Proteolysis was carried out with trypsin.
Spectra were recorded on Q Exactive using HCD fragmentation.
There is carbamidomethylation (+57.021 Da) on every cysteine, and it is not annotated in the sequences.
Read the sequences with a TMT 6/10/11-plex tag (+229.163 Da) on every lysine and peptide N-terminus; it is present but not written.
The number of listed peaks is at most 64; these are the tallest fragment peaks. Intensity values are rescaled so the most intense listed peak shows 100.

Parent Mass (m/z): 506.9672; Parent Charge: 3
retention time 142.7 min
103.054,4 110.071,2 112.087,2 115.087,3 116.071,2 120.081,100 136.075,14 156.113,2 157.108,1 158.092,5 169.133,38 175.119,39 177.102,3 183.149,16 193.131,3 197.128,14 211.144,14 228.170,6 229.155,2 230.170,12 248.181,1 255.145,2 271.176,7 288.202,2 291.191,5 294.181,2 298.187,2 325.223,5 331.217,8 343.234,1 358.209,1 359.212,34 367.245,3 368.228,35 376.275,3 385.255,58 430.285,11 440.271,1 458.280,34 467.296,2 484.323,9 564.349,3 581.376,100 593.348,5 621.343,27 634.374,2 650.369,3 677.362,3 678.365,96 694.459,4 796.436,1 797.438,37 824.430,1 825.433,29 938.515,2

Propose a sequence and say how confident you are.
EVYGFLPVPLR
Certainty: 99%

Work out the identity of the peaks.
581.38  y5
120.08  imm. F
678.37  b4
385.26  y3
175.12  y1
169.13  PV-28 internal
797.44  a5
368.23  y3-17
359.21  b1
458.28  b2
825.43  b5
621.34  b3
183.15  LP-28 internal
211.14  LP internal
197.13  PV internal
136.08  imm. Y
230.17  intact tag
430.29  a2
484.32  y4
331.22  a1
271.18  y2-17
593.35  a3
291.19  y5^2
158.09  y1-17
694.46  y6
650.37  a4
193.13  y3^2
367.25  y3-18
564.35  y5-17
288.20  y2
294.18  PVP internal
938.52  b6
112.09  imm. R-17
467.30  y4-17
157.11  y1-18
440.27  b2-18

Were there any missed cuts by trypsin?
None present.

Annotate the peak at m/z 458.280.
The identity of the m/z 458.280 peak is b2: the first 2 residues (EV), charge 1+.